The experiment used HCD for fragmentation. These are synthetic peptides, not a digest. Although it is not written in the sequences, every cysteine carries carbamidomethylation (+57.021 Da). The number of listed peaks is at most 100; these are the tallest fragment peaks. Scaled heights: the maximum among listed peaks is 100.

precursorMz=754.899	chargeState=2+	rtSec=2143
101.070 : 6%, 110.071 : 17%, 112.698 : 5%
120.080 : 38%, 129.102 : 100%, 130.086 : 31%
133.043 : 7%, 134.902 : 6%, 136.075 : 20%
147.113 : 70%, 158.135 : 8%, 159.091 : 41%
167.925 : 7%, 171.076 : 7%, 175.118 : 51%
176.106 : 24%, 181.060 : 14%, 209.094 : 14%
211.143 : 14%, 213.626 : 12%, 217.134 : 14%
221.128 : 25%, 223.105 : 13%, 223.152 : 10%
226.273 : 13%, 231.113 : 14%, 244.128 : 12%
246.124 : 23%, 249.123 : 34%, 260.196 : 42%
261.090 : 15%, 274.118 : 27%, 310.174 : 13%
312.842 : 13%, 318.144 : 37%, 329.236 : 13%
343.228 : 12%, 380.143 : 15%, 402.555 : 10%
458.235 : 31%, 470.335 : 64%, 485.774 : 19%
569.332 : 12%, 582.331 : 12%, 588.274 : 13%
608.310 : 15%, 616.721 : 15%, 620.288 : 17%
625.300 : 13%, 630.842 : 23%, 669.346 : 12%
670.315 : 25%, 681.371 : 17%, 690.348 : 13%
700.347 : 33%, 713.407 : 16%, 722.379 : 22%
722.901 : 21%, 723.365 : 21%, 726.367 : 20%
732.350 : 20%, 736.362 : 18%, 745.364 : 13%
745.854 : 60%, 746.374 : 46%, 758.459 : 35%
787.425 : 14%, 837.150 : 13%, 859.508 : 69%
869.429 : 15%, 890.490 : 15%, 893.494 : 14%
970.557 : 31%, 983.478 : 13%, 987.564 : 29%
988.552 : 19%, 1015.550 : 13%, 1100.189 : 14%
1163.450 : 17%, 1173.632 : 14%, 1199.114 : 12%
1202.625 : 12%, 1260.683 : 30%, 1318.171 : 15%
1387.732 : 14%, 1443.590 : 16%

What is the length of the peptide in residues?
Peptide length = 12 residues.

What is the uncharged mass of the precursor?
1507.783 Da [(m/z − 1.00728) × 2].

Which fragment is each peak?
147.11: y1 +K
260.20: y2 +L
470.34: y4 +PL
758.46: y6 +CK
859.51: y7 +T
987.56: y8 +Q
1173.63: y9 +W
1260.68: y10 +S
630.84: y10(2+)
681.37: y11(2+) +T
249.12: b2 +FT
625.30: b10(2+)
129.10: y1-H2O
130.09: y1-NH3
485.77: y8-NH3(2+)
231.11: b2-H2O
318.14: b3-H2O
221.13: a2
101.07: imm. Q
120.08: imm. F
133.04: imm. C(cam)
159.09: imm. W

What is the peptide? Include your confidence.
1. FTSWQTCKPLLK | secure, 99%

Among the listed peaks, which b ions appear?
b2 and b10.

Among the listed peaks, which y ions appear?
y1, y2, y4, y6, y7, y8, y9, y10 and y11.

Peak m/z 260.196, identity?
m/z 260.196 is assigned as y2, that is, the last 2 residues (LK), charge 1+.